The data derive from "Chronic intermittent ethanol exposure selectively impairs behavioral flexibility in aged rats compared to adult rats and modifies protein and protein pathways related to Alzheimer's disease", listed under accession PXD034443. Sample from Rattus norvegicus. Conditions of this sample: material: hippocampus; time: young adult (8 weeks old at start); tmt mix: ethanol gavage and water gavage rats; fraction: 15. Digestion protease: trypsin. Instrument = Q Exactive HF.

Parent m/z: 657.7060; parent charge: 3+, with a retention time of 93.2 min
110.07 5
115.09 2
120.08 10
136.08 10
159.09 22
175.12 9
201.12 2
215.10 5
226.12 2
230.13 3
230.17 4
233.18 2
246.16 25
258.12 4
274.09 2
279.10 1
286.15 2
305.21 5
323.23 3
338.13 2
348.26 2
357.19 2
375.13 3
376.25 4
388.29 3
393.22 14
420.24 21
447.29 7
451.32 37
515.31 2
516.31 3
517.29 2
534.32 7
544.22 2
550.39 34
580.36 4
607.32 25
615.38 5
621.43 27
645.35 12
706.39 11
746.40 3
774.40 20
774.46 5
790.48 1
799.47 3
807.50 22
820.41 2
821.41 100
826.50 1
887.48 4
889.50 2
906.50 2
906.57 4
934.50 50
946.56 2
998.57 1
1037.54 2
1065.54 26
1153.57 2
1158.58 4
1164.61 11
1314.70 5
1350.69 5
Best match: (+304.21)-AAC(+57.02)VDLMVWAVK(+304.21) 0.99
Formula: C77[13C]14H149N17[15N]4O22S2
Calculated monoisotopic mass: 1970.0979 Da
Precursor error: -0.9 ppm
Intensity explained: 67%
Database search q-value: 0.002
Protein: Phosphatidylinositol 4-kinase alpha (Pi4ka, O08662)
Location: 433-444
Organism: Rattus norvegicus
Neutral mass: 1970.096 Da
Termini: one end was not made by the enzyme
Marked peaks:
m/z 451.32: y1
m/z 550.39: y2
m/z 621.43: y3
m/z 807.50: y4
m/z 906.57: y5
m/z 376.25: b1
m/z 447.29: b2
m/z 607.32: b3
m/z 706.39: b4
m/z 821.41: b5
m/z 934.50: b6
m/z 1065.54: b7
m/z 1164.61: b8
m/z 1350.69: b9
m/z 790.48: y4-NH3
m/z 348.26: a1
m/z 906.50: a6
m/z 1037.54: a7
m/z 215.10: int VD
m/z 230.13: int WA-CO
m/z 258.12: int WA
m/z 286.15: int VW
m/z 357.19: int VWA
m/z 375.13: int C(+57.02)VD
m/z 159.09: immonium W
m/z 305.21: intact tag